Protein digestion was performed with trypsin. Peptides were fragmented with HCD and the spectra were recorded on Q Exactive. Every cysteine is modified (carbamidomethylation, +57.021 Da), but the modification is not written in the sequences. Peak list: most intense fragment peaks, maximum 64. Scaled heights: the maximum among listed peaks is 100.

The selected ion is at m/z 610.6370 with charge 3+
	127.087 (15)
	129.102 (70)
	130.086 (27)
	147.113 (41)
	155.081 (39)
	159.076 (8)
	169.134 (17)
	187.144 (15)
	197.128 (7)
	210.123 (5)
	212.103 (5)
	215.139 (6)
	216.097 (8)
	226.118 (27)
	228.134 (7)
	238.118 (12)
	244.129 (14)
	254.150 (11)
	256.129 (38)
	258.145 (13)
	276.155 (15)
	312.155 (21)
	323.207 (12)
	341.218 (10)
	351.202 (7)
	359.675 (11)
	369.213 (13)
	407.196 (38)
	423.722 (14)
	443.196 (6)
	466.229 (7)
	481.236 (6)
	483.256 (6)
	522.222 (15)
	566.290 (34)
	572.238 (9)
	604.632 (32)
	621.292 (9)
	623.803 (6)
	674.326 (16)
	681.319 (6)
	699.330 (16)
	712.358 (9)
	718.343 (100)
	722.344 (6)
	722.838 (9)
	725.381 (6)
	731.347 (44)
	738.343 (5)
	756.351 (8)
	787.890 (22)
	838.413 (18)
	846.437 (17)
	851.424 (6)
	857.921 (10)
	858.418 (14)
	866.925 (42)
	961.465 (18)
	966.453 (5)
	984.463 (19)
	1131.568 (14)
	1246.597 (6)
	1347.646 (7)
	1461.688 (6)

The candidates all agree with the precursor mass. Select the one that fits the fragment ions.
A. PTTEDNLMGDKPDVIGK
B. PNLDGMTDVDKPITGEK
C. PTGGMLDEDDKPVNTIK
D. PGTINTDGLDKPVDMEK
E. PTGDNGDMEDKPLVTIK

Candidate D.

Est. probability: 0.99
Annotation: 127.087 (a2) | 129.102 (y1-H2O) | 130.086 (y1-NH3) | 147.113 (y1) | 155.081 (b2) | 159.076 (int GT) | 169.134 (int PV-CO) | 187.144 (int TI-CO) | 197.128 (int PV) | 215.139 (int TI) | 216.097 (int NT) | 228.134 (a3) | 238.118 (b3-H2O) | 244.129 (int DK) | 256.129 (b3) | 258.145 (y2-H2O) | 276.155 (y2) | 312.155 (int PVD) | 341.218 (a4) | 351.202 (b4-H2O) | 359.675 (y6^2) | 369.213 (b4) | 407.196 (y3) | 423.722 (y7^2) | 443.196 (int PVDM) | 466.229 (b5-NH3) | 481.236 (y8^2) | 483.256 (b5) | 522.222 (y4) | 566.290 (y10^2) | 572.238 (int PVDME) | 604.632 (precursor-H2O^3) | 621.292 (y5) | 623.803 (y11^2) | 674.326 (y12^2) | 681.319 (b7-H2O) | 699.330 (b7) | 712.358 (b14^2) | 718.343 (y6) | 722.344 (y13-H2O^2) | 722.838 (y13-NH3^2) | 731.347 (y13^2) | 738.343 (b8-H2O) | 756.351 (b8) | 787.890 (y14^2) | 838.413 (y15^2) | 846.437 (y7) | 851.424 (b9-H2O) | 857.921 (y16-H2O^2) | 858.418 (y16-NH3^2) | 866.925 (y16^2) | 961.465 (y8) | 966.453 (b10-H2O) | 984.463 (b10) | 1131.568 (y10) | 1246.597 (y11) | 1347.646 (y12) | 1461.688 (y13)